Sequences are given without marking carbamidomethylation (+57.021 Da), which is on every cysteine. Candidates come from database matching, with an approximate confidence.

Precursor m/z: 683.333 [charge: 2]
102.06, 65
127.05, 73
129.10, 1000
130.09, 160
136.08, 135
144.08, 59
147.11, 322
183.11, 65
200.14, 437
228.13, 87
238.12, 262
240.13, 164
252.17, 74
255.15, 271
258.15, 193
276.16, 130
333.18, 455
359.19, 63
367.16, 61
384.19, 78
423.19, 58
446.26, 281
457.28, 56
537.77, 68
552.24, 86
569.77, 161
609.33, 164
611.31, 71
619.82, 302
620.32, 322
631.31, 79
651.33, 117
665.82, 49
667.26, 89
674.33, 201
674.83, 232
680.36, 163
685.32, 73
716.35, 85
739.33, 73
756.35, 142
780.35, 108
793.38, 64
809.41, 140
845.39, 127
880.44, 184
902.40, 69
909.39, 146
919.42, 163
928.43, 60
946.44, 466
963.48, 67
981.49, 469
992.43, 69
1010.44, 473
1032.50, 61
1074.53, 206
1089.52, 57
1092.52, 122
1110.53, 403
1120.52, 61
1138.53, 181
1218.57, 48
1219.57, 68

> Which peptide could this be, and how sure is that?
NLKTELDEM[Oxidation]EK - 99%

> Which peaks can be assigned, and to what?
y1 147.11, y2 276.16, y3 423.19, y4 552.24, y5 667.26, y6 780.35, y7 909.39, y8 1010.44, y9 1138.53, y9++ 569.77, b2 228.13, b4 457.28, y1-H2O 129.10, y1-NH3 130.09, y2-H2O 258.15, y3-CH4SO 359.19, y6-CH4SO 716.35, y7-CH4SO 845.39, y8-CH4SO 946.44, y8-H2O 992.43, y9-CH4SO 1074.53, y9-H2O 1120.52, y9-CH4SO++ 537.77, a2 200.14, parent-CH4SO++ 651.33, parent-H2O++ 674.33, immonium E 102.06, parent-H2O++ 13C 674.83

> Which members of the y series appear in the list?
y1, y2, y3, y4, y5, y6, y7, y8 and y9.